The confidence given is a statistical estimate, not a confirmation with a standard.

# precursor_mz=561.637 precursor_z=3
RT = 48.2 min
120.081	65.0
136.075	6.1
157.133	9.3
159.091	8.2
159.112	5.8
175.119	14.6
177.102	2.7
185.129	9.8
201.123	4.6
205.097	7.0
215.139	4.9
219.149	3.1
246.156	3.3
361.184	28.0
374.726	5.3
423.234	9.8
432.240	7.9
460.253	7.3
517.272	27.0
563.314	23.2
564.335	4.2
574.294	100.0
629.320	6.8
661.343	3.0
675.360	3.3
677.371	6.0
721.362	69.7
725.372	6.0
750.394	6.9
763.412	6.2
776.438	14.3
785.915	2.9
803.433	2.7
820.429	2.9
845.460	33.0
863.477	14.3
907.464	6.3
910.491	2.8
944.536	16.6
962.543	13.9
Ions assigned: {"175.12": "y_1", "361.18": "y_3", "460.25": "y_4", "517.27": "y_5", "574.29": "y_6", "721.36": "y_7", "820.43": "y_8", "907.46": "y_9", "629.32": "y_13 2+", "185.13": "b_2", "677.37": "b_7", "776.44": "b_8", "863.48": "b_9", "432.24": "b_9 2+", "962.54": "b_10", "845.46": "b_9-H2O", "423.23": "b_9-H2O 2+", "944.54": "b_10-H2O", "157.13": "a_2", "177.10": "internal-FG-CO", "205.10": "internal-FG", "120.08": "immonium F"}
Likeliest peptide: IAIQHGGVSVFGGVGER [0.99]
Modified residues: none; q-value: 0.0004; Protein: ATP synthase subunit beta (atpD, P26527); Position in protein: 179-195; Cleavage: one end was not made by the enzyme; Order not fixed by the main ion series: I1-A2, I3-Q4, H5-G7, G15-E16

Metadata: organism=Synechocystis sp. PCC 6803 substr. GT-S. Sample details: treatment: BS3 chemical cross-linking. Cleaved with trypsin. Data acquired on Q Exactive HF.